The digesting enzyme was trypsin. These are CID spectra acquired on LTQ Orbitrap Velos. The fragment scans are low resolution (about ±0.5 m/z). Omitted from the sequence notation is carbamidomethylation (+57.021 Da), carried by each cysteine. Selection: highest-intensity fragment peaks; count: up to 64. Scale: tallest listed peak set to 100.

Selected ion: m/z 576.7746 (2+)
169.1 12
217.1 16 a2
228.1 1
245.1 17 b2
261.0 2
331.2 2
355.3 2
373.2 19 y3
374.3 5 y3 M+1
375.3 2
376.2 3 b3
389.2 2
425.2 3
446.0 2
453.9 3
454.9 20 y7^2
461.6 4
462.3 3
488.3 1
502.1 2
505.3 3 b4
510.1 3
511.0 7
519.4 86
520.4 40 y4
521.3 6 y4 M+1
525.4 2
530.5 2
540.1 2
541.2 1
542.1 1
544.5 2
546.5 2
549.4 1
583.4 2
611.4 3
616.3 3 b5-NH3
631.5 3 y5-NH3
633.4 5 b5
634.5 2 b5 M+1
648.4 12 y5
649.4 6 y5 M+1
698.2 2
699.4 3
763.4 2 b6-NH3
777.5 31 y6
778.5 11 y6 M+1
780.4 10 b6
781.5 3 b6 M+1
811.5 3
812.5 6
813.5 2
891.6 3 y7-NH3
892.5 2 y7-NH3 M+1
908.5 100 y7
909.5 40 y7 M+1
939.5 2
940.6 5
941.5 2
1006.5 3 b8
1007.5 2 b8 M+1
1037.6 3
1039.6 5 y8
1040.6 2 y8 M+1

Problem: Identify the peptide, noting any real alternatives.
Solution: LMMEQFPEK (99%)

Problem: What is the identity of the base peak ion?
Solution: The m/z 908.5 peak is y7, meaning the last 7 residues (MEQFPEK), charge 1+.

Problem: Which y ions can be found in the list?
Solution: y3, y4, y5, y6, y7 and y8.

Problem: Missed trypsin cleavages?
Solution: There are none.